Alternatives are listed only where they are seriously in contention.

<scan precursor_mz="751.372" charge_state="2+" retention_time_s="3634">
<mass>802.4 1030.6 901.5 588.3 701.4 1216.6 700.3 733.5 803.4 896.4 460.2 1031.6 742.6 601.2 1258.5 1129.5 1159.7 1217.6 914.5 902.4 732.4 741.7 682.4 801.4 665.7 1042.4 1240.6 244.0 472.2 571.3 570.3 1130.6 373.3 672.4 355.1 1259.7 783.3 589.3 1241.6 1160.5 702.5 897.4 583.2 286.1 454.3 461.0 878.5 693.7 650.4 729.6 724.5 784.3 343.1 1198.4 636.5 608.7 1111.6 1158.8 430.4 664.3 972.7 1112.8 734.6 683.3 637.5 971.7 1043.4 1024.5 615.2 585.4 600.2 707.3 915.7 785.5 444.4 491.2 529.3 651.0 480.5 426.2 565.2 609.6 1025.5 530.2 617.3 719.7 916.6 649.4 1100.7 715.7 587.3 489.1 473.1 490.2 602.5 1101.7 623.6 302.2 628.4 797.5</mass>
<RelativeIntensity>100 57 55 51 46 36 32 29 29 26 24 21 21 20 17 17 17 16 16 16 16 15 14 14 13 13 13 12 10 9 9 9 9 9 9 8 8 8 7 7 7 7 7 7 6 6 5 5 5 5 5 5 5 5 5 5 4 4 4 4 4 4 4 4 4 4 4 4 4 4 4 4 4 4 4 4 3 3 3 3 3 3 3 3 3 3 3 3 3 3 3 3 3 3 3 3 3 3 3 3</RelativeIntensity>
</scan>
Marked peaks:
y2+ +PK	244.0
y3+ +E	373.3
y4+ +S	460.2
y5+ +Q	588.3
y6+ +I	701.4
y7+ +T	802.4
y8+ +V	901.5
y9+ +E	1030.6
y11+ +GE	1216.6
b3+ +DGL	286.1
b4+ +G	343.1
b5+ +E	472.2
b6+ +E	601.2
b7+ +V	700.3
b8+ +T	801.4
b9+ +I	914.5
b10+ +Q	1042.4
b11+ +S	1129.5
b12+ +E	1258.5
y3-H2O+	355.1
y5-H2O+	570.3
b6-H2O+	583.2
b8-H2O+	783.3
b9-H2O+	896.4
b10-H2O+	1024.5
b12-H2O+	1240.6
y5-NH3+ or y10-H2O++	571.3
prec-H2O++	742.6
y4+ isotope	461.0
b5+ isotope	473.1
y5+ isotope	589.3
y6+ isotope	702.5
y7+ isotope	803.4
b9-H2O+ isotope	897.4
y8+ isotope	902.4
y9+ isotope	1031.6
b10+ isotope	1043.4
b11+ isotope	1130.6
y11+ isotope	1217.6
b12+ isotope	1259.7
Match: DGLGEEVTIQSEPK
Confidence in the match: secure
Theoretical neutral mass: 1500.7308 Da; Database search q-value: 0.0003; Protein: Iron complex transport system substrate-binding protein (HNR31_000026, A0A7V9Z3A2); Residues: 52-65; Measured neutral mass: 1500.729 Da; Residues the ladder does not order: D1-L3, P13-K14

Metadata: The sample was prepared from Thermaerobacillus caldiproteolyticus. Experimental condition: strain: 1A02591; material: culture supernatant (secretome); medium: casein medium (0.3% casein, 0.2% yeast extract, artificial seawater, pH 7.5); time: 12 h growth at 55°C; extract: TCA/acetone precipitated proteins, trypsin digest; genome: JAEILW000000000. The digestion used trypsin. Run on LTQ Orbitrap Elite, fragmented with CID. Fragment masses are of low resolution, good to about 0.5 m/z.